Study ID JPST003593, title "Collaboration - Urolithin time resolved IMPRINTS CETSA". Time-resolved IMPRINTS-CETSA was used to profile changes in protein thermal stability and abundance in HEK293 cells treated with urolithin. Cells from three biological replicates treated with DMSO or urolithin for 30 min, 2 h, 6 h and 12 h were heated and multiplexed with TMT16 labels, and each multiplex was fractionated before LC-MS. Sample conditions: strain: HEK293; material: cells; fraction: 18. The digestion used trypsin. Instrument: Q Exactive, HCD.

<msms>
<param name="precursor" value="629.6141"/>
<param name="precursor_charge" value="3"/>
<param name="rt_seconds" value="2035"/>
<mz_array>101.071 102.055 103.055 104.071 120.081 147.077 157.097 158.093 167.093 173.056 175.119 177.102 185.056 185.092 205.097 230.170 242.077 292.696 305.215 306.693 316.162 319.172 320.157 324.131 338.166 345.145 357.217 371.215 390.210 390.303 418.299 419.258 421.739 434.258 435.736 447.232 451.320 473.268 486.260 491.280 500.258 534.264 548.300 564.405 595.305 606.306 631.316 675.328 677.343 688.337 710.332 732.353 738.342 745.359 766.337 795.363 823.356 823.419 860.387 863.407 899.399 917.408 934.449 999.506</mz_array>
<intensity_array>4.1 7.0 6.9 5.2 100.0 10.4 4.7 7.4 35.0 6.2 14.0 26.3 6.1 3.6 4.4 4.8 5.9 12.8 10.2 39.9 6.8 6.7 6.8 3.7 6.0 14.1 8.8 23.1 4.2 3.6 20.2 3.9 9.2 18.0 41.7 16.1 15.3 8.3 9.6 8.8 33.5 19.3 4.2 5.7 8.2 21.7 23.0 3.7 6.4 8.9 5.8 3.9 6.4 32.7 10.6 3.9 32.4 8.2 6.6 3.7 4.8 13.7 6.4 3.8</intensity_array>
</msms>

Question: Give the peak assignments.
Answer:
- immonium E, 102.06
- immonium F, 120.08
- internal PS-CO, 157.10
- y(1)-NH3, 158.09
- internal GD, 173.06
- y(1), 175.12
- internal GF-CO, 177.10
- internal PS, 185.09
- internal GF, 205.10
- cleaved tag, 305.22
- y(7)++, 316.16
- y(3), 319.17
- y(4), 390.21
- b(1), 434.26
- y(5), 447.23
- b(2)-H2O, 473.27
- b(2), 491.28
- y(6), 534.26
- b(3), 606.31
- y(7), 631.32
- y(8), 688.34
- a(4), 738.34
- y(9), 745.36
- b(4), 766.34
- a(5), 795.36
- b(5), 823.36
- y(10), 860.39
- y(11)-H2O, 899.40
- y(11), 917.41

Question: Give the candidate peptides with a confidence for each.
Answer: (tmtpro)-EGDC(cam)GFGDGGPSGASGR
How sure: 0.99

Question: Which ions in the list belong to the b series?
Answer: b1, b2, b3, b4 and b5.

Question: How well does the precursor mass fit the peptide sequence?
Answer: Expected m/z 629.6135; deviation +1.0 ppm.